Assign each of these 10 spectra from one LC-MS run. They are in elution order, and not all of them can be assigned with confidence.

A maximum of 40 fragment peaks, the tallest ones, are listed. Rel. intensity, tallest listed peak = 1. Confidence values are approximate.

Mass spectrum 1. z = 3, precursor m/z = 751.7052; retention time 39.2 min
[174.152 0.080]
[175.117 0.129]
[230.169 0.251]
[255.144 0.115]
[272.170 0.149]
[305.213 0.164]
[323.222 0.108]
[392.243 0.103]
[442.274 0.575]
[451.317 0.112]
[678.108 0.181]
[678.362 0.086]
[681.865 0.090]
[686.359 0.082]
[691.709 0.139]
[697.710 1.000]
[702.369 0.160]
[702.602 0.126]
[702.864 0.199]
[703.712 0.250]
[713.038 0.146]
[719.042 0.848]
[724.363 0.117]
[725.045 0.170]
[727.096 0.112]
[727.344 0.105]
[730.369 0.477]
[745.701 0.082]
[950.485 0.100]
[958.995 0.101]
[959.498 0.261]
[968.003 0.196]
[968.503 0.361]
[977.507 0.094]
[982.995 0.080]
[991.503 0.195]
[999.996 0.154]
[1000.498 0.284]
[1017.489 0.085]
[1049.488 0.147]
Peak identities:
175.117  y_1+
255.144  y_2-NH3+
272.170  y_2+
305.213  cleaved tag
392.243  b_1+
442.274  y_4+
681.865  y_9++
719.042  prec-H3PO4+++
730.369  prec-CH4SO+++
745.701  prec-H2O+++
Proposed sequence: [+304.2071]-SSSASS[+79.9663]PEM[+15.9949]K[+304.2071]DGLPR
Confidence: uncertain
Lower-ranked matches: [+304.2071]-SS[+79.9663]SASSPEM[+15.9949]K[+304.2071]DGLPR, outside chance; [+304.2071]-SSS[+79.9663]ASSPEM[+15.9949]K[+304.2071]DGLPR, outside chance; [+304.2071]-SSSAS[+79.9663]SPEM[+15.9949]K[+304.2071]DGLPR, outside chance
The peaks do not settle the modification site.

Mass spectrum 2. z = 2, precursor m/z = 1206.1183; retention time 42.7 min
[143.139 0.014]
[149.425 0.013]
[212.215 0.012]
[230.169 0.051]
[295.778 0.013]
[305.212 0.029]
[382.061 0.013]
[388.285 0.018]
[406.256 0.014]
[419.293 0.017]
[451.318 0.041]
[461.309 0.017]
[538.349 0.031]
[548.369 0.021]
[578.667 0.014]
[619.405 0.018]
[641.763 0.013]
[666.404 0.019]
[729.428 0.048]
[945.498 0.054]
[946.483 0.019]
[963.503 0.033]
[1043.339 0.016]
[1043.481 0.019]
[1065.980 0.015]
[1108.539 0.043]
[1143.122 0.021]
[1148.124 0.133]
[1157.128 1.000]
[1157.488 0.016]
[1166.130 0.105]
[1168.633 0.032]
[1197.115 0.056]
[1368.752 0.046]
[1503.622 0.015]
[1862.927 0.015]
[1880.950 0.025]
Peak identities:
305.212  cleaved tag
451.318  y_1+
461.309  b_1+
538.349  y_2+
666.404  y_3+
729.428  b_4-H3PO4+
945.498  b_6-H3PO4+
1043.481  b_6+
1157.128  prec-H3PO4++
1168.633  y_9+
1197.115  prec-H2O++
1368.752  y_11+
1862.927  b_16-H3PO4+
Proposed sequence: [+304.2071]-RAQS[+79.9663]TDSLGTSGSLQSK[+304.2071]
Confidence: favoured
Lower-ranked matches: [+304.2071]-RAQST[+79.9663]DSLGTSGSLQSK[+304.2071], outside chance
The peaks do not settle the modification site.

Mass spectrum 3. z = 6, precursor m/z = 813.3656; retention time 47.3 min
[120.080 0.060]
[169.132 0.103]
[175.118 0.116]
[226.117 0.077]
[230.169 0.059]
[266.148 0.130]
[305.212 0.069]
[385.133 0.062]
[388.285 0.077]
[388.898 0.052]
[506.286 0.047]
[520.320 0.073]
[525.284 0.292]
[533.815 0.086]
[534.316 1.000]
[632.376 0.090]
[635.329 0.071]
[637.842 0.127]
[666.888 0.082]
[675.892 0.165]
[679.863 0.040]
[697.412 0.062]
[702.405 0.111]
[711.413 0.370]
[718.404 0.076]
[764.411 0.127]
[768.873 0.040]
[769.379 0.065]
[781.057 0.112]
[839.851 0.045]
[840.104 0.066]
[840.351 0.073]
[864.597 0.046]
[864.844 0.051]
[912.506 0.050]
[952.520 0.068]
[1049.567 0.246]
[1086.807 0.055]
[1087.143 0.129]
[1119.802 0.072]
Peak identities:
120.080  imm F
175.118  y_1+
226.117  internal-PQ
305.212  cleaved tag
385.133  internal-PGDD
506.286  b_3+
525.284  y_9++
534.316  b_5++
632.376  b_7++
635.329  b_4+
637.842  y_11++
666.888  b_8-H2O++
675.892  b_8++
702.405  b_9-H2O++
711.413  b_9++
718.404  y_6+
768.873  y_13++
769.379  y_13++ M+1
952.520  y_8+
1049.567  y_9+
Proposed sequence: [+304.2071]-GSGEK[+304.2071]PVSAPGDDTES[+79.9663]LHS[+79.9663]QGEEEFDM[+15.9949]PQPPHGHVLHR
Confidence: outside chance
Lower-ranked matches: [+304.2071]-GSGEK[+304.2071]PVSAPGDDT[+79.9663]ESLHS[+79.9663]QGEEEFDM[+15.9949]PQPPHGHVLHR, outside chance; [+304.2071]-GSGEK[+304.2071]PVSAPGDDT[+79.9663]ES[+79.9663]LHSQGEEEFDM[+15.9949]PQPPHGHVLHR, outside chance; [+304.2071]-GSGEK[+304.2071]PVS[+79.9663]APGDDTESLHS[+79.9663]QGEEEFDM[+15.9949]PQPPHGHVLHR, outside chance
The peaks do not settle the modification site.

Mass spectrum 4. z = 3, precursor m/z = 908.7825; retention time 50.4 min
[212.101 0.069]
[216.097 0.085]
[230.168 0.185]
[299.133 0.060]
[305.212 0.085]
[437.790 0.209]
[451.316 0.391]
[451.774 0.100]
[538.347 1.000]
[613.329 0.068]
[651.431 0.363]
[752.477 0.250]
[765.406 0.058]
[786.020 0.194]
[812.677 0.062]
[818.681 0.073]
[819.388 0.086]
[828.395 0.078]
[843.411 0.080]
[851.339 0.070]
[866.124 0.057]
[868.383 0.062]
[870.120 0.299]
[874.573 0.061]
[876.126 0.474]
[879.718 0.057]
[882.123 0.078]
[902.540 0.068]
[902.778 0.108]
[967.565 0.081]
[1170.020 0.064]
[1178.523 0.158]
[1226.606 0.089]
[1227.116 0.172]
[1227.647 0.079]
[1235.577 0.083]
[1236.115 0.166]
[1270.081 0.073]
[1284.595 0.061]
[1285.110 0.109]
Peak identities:
299.133  internal-SNP
305.212  cleaved tag
437.790  y_5++
451.316  y_1+
613.329  y_8++
765.406  b_4+
874.573  y_5+
876.126  prec-H3PO4+++
902.778  prec-H2O+++
Proposed sequence: [+304.2071]-METVSNASSSSNPSS[+79.9663]PGRIK[+304.2071]
Confidence: uncertain
Lower-ranked matches: [+304.2071]-METVSNASSSSNPS[+79.9663]SPGRIK[+304.2071], outside chance; [+304.2071]-METVS[+79.9663]NASSSSNPSSPGRIK[+304.2071], outside chance
The peaks do not settle the modification site.

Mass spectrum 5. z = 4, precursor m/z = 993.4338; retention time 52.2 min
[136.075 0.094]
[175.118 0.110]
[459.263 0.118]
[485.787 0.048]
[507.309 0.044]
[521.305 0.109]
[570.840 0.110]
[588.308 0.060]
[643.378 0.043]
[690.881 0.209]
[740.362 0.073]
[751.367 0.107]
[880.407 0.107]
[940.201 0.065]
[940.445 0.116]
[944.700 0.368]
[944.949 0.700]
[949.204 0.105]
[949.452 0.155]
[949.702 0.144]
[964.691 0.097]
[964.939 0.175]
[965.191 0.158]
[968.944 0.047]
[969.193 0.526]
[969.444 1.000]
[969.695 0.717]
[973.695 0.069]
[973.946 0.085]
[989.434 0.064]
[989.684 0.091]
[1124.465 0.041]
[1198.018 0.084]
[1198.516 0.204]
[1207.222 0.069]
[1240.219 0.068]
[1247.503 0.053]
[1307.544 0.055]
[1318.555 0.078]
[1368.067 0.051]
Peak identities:
136.075  imm Y
175.118  y_1+
459.263  y_5+
485.787  b_7++
521.305  b_8++
570.840  b_9++
588.308  y_6+
643.378  b_3-NH3+
690.881  b_13-H3PO4++
751.367  y_7+
880.407  y_8+
968.944  prec-H3PO4++++
1198.018  y_22-H3PO4++
1198.516  y_22-H3PO4++ M+1
1307.544  y_12-H3PO4+
Proposed sequence: [+304.2071]-RQAPGVGAVGGGS[+79.9663]PEREEVGAGYNS[+79.9663]EDEYEAAAAR
Confidence: probable
Lower-ranked matches: none
Modified residues: a TMTpro tag on the N-terminus, phosphorylation on S13 and phosphorylation on S25
Monoisotopic mass: 3969.7492 Da
Matched intensity: 23%

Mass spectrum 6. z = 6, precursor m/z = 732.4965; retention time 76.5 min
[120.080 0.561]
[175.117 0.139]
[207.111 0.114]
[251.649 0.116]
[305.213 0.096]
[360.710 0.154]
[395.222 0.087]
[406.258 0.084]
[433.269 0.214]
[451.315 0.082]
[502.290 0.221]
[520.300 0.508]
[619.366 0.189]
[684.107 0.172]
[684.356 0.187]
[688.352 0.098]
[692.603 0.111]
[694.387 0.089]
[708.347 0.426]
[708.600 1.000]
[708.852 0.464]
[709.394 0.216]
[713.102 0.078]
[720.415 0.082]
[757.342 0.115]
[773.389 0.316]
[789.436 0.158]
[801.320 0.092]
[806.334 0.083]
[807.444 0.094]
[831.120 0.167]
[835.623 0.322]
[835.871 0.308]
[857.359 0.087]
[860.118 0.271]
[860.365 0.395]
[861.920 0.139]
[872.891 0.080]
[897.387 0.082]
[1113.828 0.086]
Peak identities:
120.080  imm F
175.117  y_1+
305.213  cleaved tag
433.269  b_1+
502.290  b_2-H2O+
520.300  b_2+
619.366  b_3+
720.415  b_4+
789.436  b_5-H3PO4+
Proposed sequence: [+304.2071]-QSVTS[+79.9663]FPDADAFHHQVHDDDLLSSSEEEC[+57.0215]K[+304.2071]DR
Confidence: outside chance
Lower-ranked matches: [+304.2071]-QSVTSFPDADAFHHQVHDDDLLSSS[+79.9663]EEEC[+57.0215]K[+304.2071]DR, outside chance; [+304.2071]-QSVTSFPDADAFHHQVHDDDLLS[+79.9663]SSEEEC[+57.0215]K[+304.2071]DR, outside chance; [+304.2071]-QSVTSFPDADAFHHQVHDDDLLSS[+79.9663]SEEEC[+57.0215]K[+304.2071]DR, outside chance
The peaks do not settle the modification site.

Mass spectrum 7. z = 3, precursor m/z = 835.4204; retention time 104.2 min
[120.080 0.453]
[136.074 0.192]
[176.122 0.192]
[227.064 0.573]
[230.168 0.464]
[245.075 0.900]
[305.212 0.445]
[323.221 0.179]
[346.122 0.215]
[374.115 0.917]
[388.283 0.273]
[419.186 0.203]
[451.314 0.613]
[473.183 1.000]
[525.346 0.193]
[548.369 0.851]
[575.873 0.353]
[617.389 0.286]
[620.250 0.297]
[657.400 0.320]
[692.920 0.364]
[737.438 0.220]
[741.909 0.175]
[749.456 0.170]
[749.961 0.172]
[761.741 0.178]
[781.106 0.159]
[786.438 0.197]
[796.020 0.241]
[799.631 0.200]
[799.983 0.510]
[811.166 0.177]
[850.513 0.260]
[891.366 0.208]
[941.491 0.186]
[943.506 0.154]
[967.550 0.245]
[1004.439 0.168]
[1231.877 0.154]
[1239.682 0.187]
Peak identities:
120.080  imm F
136.074  imm Y
227.064  b_2-H2O+
245.075  b_2+
305.212  cleaved tag
346.122  a_3+
374.115  b_3+
451.314  y_1+
473.183  b_4+
525.346  y_4-H3PO4++
548.369  y_2+
575.873  y_5-H3PO4++
617.389  y_3-H3PO4+
620.250  b_5+
657.400  y_6-H3PO4++
692.920  y_7-H3PO4++
741.909  y_7++
749.456  y_8-H3PO4++
749.961  y_8-H3PO4++ M+1
799.983  y_9-H3PO4++
850.513  y_10-H3PO4++
891.366  b_8-H2O+
967.550  y_12-H3PO4++
1004.439  b_9-H2O+
Proposed sequence: [+42.0106]-SDEVFSTTLAYTK[+304.2071]S[+79.9663]PK[+304.2071]
Confidence: secure
Lower-ranked matches: none
Modified residues: acetylation on the N-terminus, a TMTpro tag on K13, phosphorylation on S14 and a TMTpro tag on K16
Monoisotopic mass: 2503.2744 Da
Matched intensity: 75%

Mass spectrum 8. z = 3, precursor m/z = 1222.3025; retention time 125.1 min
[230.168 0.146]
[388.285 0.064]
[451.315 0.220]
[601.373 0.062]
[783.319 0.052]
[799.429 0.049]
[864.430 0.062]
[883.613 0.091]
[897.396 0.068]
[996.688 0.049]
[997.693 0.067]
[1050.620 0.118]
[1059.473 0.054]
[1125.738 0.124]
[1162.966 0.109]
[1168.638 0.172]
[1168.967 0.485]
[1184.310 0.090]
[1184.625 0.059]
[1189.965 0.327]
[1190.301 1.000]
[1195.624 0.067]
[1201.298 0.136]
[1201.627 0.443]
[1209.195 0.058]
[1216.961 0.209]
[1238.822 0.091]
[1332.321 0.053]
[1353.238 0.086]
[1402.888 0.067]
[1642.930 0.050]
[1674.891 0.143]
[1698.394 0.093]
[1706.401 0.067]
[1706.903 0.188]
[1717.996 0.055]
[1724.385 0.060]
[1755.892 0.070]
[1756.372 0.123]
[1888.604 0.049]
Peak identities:
451.315  y_1+
601.373  b_3-H3PO4+
783.319  b_11++
883.613  y_2+
996.688  y_3+
1050.620  y_13++
1125.738  y_4+
1238.822  y_5+
Proposed sequence: [+304.2071]-ARS[+79.9663]M[+15.9949]DSSDLSDGAVTLQEYLELK[+304.2071]K[+304.2071]
Confidence: uncertain
Lower-ranked matches: [+304.2071]-ARSM[+15.9949]DSS[+79.9663]DLSDGAVTLQEYLELK[+304.2071]K[+304.2071], outside chance; [+304.2071]-ARSM[+15.9949]DS[+79.9663]SDLSDGAVTLQEYLELK[+304.2071]K[+304.2071], outside chance; [+304.2071]-ARSM[+15.9949]DSSDLS[+79.9663]DGAVTLQEYLELK[+304.2071]K[+304.2071], outside chance
The peaks do not settle the modification site.

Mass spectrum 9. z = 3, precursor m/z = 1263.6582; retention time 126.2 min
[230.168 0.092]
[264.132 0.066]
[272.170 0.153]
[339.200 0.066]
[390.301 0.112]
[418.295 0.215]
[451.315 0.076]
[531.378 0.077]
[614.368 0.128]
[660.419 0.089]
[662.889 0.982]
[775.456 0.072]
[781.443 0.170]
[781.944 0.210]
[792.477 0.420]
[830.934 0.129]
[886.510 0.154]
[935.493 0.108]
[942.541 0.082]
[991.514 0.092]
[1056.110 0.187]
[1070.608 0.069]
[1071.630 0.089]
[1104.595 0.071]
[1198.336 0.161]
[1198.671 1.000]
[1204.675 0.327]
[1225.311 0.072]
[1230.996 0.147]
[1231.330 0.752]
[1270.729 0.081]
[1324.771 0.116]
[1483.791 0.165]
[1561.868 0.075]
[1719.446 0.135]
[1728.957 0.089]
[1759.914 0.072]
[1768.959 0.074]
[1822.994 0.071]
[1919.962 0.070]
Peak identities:
272.170  y_2+
339.200  internal-PLQ
390.301  a_1+
418.295  b_1+
531.378  b_2+
614.368  y_11++
660.419  b_3+
662.889  y_12++
775.456  y_7-NH3+
781.443  y_15-H3PO4++
781.944  y_15-H3PO4++ M+1
792.477  y_7+
886.510  y_17-H3PO4++
935.493  y_17++
942.541  b_6+
1070.608  b_7+
1104.595  y_20++
1230.996  prec-H3PO4+++
1270.729  b_9+
1324.771  y_12+
1483.791  b_12-H3PO4+
1919.962  b_15+
Proposed sequence: [+304.2071]-ILEGPQQSLSGS[+79.9663]PLQPIPAS[+79.9663]PPPQIPPGLRPR
Confidence: favoured
Lower-ranked matches: [+304.2071]-ILEGPQQSLS[+79.9663]GSPLQPIPAS[+79.9663]PPPQIPPGLRPR, outside chance
The peaks do not settle the modification site.

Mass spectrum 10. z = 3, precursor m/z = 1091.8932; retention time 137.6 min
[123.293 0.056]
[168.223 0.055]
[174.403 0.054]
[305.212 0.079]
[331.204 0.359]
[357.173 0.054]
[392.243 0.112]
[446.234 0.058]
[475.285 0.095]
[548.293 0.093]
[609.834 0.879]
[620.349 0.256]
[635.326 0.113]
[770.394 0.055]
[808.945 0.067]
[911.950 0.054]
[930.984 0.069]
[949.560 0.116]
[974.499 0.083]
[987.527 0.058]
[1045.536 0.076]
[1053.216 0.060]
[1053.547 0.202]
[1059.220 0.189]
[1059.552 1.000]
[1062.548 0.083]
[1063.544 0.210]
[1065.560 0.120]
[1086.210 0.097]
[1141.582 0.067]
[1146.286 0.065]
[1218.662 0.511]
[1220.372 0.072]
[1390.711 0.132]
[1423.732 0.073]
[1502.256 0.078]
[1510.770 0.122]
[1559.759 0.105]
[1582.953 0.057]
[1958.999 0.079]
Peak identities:
305.212  cleaved tag
331.204  y_3+
357.173  internal-LQD
392.243  b_1+
446.234  y_4+
475.285  y_6++
548.293  b_3-H2O+
609.834  y_9++
635.326  b_4-H3PO4+
808.945  y_13++
949.560  y_6+
974.499  b_7-H3PO4+
1059.220  prec-H3PO4+++
1086.210  prec-NH3+++
1218.662  y_9+
1390.711  y_11+
1559.759  b_12-H3PO4+
Proposed sequence: [+304.2071]-SSSS[+79.9663]PELQTLQDILGDPGDK[+304.2071]ADVGR
Confidence: uncertain
Lower-ranked matches: [+304.2071]-SSS[+79.9663]SPELQTLQDILGDPGDK[+304.2071]ADVGR, outside chance; [+304.2071]-SS[+79.9663]SSPELQTLQDILGDPGDK[+304.2071]ADVGR, outside chance
The peaks do not settle the modification site.

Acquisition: Organisms in this study: Homo sapiens and Bos taurus. The study develops a post-labelling treatment to reverse over-labelling of serine, threonine and tyrosine residues by NHS-ester isobaric (TMT) reagents, aiming to improve identification and quantitation. A BSA/casein digest was treated with methanol, ammonium hydroxide, hydroxylamine or methylamine, and TMTpro-labelled Expi293 human cell peptides were quenched with Tris, hydroxylamine or methylamine, then pooled and phospho-enriched to test compatibility with phosphopeptides. Tryptic digests labelled with TMTpro, quenched/treated with Tris, hydroxylamine or methylamine (or methanol, ammonium hydroxide for protein mix, 3 h); channels pooled and phosphopeptides enriched with magnetic Zr IMAC beads; LC-MS/MS on Orbitrap Ascend. The sample: strain: Expi293; material: cell line tryptic peptides; treatment: pooled quench conditions; extract: phosphopeptide enriched (Zr IMAC); pooled channels: Tris, hydroxylamine, methylamine quench. The protease used was trypsin. Instrument = Orbitrap Ascend; fragmentation = HCD.